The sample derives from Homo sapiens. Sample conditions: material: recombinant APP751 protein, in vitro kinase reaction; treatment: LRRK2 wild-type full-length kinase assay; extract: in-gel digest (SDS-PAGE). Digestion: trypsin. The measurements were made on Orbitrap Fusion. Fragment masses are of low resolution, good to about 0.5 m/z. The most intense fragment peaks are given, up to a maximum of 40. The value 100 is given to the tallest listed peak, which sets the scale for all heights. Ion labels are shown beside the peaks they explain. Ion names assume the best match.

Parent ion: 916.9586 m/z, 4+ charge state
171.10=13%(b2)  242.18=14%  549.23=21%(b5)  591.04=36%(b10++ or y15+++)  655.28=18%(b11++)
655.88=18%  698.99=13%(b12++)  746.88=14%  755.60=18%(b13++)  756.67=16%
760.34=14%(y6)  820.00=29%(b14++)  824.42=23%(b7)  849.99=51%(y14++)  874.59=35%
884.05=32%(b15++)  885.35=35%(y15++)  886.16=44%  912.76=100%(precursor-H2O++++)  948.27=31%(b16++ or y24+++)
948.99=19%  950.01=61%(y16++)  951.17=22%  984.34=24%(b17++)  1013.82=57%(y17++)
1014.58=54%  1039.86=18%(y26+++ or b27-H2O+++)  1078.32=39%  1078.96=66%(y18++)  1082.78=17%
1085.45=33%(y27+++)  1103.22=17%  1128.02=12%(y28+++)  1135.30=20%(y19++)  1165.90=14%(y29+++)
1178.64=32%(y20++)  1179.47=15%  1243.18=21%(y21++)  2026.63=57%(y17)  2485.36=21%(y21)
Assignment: AVIQHFQEKVESLEQEAANERQQLVETHM(+15.99)AR 90%
Calculated monoisotopic mass: 3663.8064 Da | Bond coverage: 14 of 30 | Protein match: Amyloid-beta precursor protein (APP, P05067) | Position in protein: 430-460